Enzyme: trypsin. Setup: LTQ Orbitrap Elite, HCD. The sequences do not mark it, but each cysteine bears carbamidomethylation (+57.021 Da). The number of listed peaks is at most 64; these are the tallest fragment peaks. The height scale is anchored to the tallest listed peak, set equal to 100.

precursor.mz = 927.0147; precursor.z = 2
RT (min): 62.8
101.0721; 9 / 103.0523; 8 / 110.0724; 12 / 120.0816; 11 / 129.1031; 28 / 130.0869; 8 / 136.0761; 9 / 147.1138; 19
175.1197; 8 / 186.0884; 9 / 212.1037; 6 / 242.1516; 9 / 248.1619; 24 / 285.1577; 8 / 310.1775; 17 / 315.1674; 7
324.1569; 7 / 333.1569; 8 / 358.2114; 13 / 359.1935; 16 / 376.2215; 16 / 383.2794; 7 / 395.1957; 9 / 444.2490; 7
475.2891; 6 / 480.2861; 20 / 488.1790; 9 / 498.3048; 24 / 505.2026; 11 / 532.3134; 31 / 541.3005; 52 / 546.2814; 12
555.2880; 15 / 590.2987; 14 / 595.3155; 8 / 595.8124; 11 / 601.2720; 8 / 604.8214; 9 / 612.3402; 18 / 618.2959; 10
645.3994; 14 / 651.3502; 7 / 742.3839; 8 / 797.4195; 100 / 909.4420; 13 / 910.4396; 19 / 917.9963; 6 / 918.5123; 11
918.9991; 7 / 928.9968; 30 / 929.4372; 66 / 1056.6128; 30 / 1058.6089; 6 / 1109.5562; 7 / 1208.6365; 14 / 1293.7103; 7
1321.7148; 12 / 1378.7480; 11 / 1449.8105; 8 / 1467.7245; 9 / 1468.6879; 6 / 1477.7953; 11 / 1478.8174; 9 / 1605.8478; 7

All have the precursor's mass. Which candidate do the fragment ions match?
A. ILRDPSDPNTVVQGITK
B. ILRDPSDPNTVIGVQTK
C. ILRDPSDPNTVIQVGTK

B fits best. The counts of b and y ions that match are 13 for A, 19 for B and 15 for C.

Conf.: 0.99
Assigned peaks: {"y_1 +K": 147.11, "y_2 +T": 248.16, "y_3 +Q": 376.22, "y_4 +V": 475.29, "y_5 +G": 532.31, "y_6 +I": 645.40, "y_9 2+ +NTV": 480.29, "y_10 +P": 1056.61, "b_3 +ILR": 383.28, "b_4 +D": 498.30, "b_7 +PSD": 797.42, "b_10 +PNT": 1109.56, "b_10 2+": 555.29, "b_11 +V": 1208.64, "b_11 2+": 604.82, "b_12 +I": 1321.71, "b_13 +G": 1378.75, "b_14 +V": 1477.80, "b_15 +Q": 1605.85, "y_1-H2O": 129.10, "y_1-NH3": 130.09, "y_3-H2O": 358.21, "y_3-NH3": 359.19, "b_10-H2O 2+": 546.28, "b_11-H2O 2+": 595.81, "a_14": 1449.81, "precursor-H2O 2+": 918.00, "precursor-NH3 2+": 918.51, "internal PN": 212.10, "internal GVQ": 285.16, "internal NTV": 315.17, "immonium Q": 101.07}